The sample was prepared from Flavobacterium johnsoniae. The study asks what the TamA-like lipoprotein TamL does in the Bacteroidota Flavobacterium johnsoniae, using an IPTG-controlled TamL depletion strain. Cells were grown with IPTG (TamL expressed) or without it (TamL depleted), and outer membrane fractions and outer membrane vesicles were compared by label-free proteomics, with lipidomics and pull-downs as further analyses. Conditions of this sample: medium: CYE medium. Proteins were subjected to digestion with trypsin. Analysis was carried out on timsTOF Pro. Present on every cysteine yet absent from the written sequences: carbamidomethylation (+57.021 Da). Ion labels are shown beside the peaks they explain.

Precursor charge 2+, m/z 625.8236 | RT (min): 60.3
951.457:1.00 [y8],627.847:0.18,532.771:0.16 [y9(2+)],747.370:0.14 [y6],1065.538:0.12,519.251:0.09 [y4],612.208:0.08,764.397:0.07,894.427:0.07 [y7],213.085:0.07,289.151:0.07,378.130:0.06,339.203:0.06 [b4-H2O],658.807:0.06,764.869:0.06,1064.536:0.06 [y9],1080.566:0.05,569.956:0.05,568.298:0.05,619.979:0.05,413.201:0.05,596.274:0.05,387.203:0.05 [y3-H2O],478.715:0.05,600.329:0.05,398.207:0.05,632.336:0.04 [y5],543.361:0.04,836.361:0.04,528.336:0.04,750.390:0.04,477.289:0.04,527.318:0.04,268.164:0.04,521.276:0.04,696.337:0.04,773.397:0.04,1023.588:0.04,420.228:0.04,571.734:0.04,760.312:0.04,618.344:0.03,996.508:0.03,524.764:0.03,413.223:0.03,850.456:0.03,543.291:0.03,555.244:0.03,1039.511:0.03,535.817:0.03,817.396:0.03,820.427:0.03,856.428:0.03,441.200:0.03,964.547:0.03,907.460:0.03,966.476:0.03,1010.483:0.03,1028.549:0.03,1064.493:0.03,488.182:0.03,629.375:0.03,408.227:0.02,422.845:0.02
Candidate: SVIGFDINETR [99%]
Mods: none | Elemental formula: C54H87N15O19 | Share of listed intensity explained: 41% | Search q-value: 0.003 | Species: Flavobacterium johnsoniae | Measured neutral mass: 1249.633 Da